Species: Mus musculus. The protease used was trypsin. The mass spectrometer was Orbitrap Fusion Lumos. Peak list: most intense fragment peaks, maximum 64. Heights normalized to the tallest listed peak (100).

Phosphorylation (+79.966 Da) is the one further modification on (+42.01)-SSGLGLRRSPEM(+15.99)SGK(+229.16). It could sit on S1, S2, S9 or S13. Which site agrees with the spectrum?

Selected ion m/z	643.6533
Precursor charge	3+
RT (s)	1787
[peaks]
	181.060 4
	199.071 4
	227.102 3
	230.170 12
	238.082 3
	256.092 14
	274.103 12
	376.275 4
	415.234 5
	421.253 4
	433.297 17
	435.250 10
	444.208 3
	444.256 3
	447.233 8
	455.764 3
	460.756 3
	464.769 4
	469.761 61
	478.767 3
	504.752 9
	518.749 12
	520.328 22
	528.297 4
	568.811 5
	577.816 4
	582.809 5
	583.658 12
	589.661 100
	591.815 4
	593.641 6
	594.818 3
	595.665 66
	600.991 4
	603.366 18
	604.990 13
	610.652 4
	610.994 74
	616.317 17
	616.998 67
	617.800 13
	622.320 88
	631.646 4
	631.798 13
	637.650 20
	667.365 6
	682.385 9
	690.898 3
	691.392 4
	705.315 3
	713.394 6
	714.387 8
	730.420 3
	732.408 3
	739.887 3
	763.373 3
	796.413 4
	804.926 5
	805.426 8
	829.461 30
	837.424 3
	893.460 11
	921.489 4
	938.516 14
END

The modified site is S9, giving (+42.01)-SSGLGLRRS(+79.97)PEM(+15.99)SGK(+229.16). Judged by b(9)(2+) at 518.749, y(3) at 520.328 and b(11)(2+) at 631.798, the fit is to S9 and not to S13. Take b(3) at 274.103, b(8)(2+) at 435.250 and b(7) at 713.394: this evidence fits S9 and not S2. When tested against b(3) at 274.103, b(8)(2+) at 435.250 and b(7) at 713.394, the placement at S9 holds and the placement at S1 does not.

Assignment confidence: 99%
Labelled peaks:
622.320,parent-CH4SO(3+)
610.994,parent-H3PO4(3+)
469.761,b(9)-H3PO4(2+)
829.461,y(6)-CH4SO
520.328,y(3)
637.650,parent-H2O(3+)
603.366,y(4)-CH4SO
433.297,y(2)
938.516,b(9)-H3PO4
256.092,b(3)-H2O
631.798,b(11)(2+)
518.749,b(9)(2+)
274.103,b(3)
230.170,tag ion
893.460,y(6)
435.250,b(8)(2+)
447.233,y(6)(2+)
713.394,b(7)
667.365,y(4)
415.234,y(6)-CH4SO(2+)
582.809,b(11)-H3PO4(2+)
199.071,b(2)-H2O
796.413,y(5)
376.275,y(1)
705.315,b(12)(2+)
444.208,b(5)
732.408,y(5)-CH4SO
763.373,y(11)-NH3(2+)